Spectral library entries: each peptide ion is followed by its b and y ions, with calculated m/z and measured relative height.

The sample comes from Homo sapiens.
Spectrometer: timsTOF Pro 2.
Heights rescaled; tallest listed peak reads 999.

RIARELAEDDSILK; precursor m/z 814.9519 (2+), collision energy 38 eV
575.340:583 [y5+]
690.367:364 [y6+]
1054.564:999 [b9+]
1132.573:687 [y10+]
1169.591:343 [b10+]

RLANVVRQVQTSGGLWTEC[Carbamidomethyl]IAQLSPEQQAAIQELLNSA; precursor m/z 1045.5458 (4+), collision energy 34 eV
270.192:571 [b2+]
291.130:379 [y3+]
341.230:346 [b3+]
404.214:526 [y4+]
405.259:330 [b7++]
517.298:789 [y5+]
518.822:379 [b9++]
582.852:571 [b10++]
646.341:481 [y6+]
676.891:169 [b12++]
705.402:346 [b13++]
774.399:999 [y7+]
790.455:390 [b15++]
883.495:176 [b16++]
887.483:368 [y8+]
958.520:270 [y9+]
998.540:161 [b18++]
1029.557:379 [y10+]
1078.555:372 [b19++]
1135.097:323 [b20++]
1157.616:240 [y11+]
1170.616:559 [b21++]
1234.645:300 [b22++]
1285.675:406 [y12+]
1291.187:342 [b23++]
1334.703:274 [b24++]
1511.770:173 [y14+]
1511.780:492 [b27++]
1598.802:237 [y15+]

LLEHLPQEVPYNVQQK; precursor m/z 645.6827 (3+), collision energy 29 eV
356.218:193 [b3+]
403.230:148 [y3+]
438.732:447 [y7++]
480.761:414 [b8++]
488.267:227 [y8++]
493.277:177 [b4+]
502.298:86 [y4+]
530.295:189 [b9++]
606.361:170 [b5+]
616.341:280 [y5+]
703.414:156 [b6+]
721.886:96 [y12++]
779.405:74 [y6+]
831.472:125 [b7+]
876.457:999 [y7+]
960.515:167 [b8+]
975.526:138 [y8+]
1059.583:267 [b9+]
1329.680:175 [y11+]

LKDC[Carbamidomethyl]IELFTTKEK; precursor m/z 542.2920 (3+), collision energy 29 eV
242.186:121 [b2+]
276.155:384 [y2+]
357.213:412 [b3+]
377.211:620 [y6++]
380.189:185 [b6++]
404.250:303 [y3+]
433.753:309 [y7++]
436.731:257 [b7++]
498.274:487 [y8++]
505.298:342 [y4+]
517.244:233 [b4+]
554.816:260 [y9++]
606.346:999 [y5+]
630.328:294 [b5+]
634.831:318 [y10++]
675.360:333 [b11++]
692.345:263 [y11++]
739.882:327 [b12++]
753.414:775 [y6+]
756.392:288 [y12++]
759.371:500 [b6+]
866.498:890 [y7+]
872.455:348 [b7+]
995.541:276 [y8+]
1019.523:215 [b8+]
1108.625:281 [y9+]

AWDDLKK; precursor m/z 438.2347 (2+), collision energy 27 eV
258.124:190 [b2+]
275.208:470 [y2+]
388.292:881 [y3+]
488.178:479 [b4+]
503.319:854 [y4+]
601.262:271 [b5+]
618.346:999 [y5+]
804.425:258 [y6+]

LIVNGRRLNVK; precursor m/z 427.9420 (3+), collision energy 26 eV
405.259:203 [b7++]
421.770:340 [y7++]
473.308:240 [y4+]
478.791:219 [y8++]
518.822:314 [b9++]
528.325:364 [y9++]
584.867:999 [y10++]
629.409:153 [y5+]
956.575:200 [y8+]

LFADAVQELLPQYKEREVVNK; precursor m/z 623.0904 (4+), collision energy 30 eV
261.156:102 [y2+]
332.197:40 [b3+]
360.224:190 [y3+]
447.224:109 [b4+]
459.293:166 [y4+]
501.291:200 [y8++]
518.261:140 [b5+]
617.329:209 [b6+]
646.852:97 [y10++]
695.378:999 [y11++]
744.436:145 [y6+]
745.388:284 [b7+]
751.920:195 [y12++]
808.462:204 [y13++]
808.938:164 [b14++]
872.983:124 [y14++]
873.459:190 [b15++]
873.479:450 [y7+]
874.430:166 [b8+]
937.013:228 [y15++]
986.547:137 [y16++]
987.515:88 [b9+]
1001.574:94 [y8+]
1022.065:168 [y17++]
1079.579:72 [y18++]
1292.696:121 [y10+]

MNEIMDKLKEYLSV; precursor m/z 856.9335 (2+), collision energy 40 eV
375.133:641 [b3+]
488.217:614 [b4+]
619.258:422 [b5+]
738.403:358 [y6+]
851.487:999 [y7+]
975.464:605 [b8+]
1232.601:266 [b10+]
1338.734:449 [y11+]
1508.749:339 [b12+]

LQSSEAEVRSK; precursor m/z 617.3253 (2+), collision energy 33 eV
242.150:684 [b2+]
329.182:180 [b3+]
416.214:738 [b4+]
489.314:657 [y4+]
689.394:684 [y6+]
818.437:999 [y7+]
905.469:567 [y8+]
992.501:693 [y9+]
1000.506:261 [b9+]
1120.559:729 [y10+]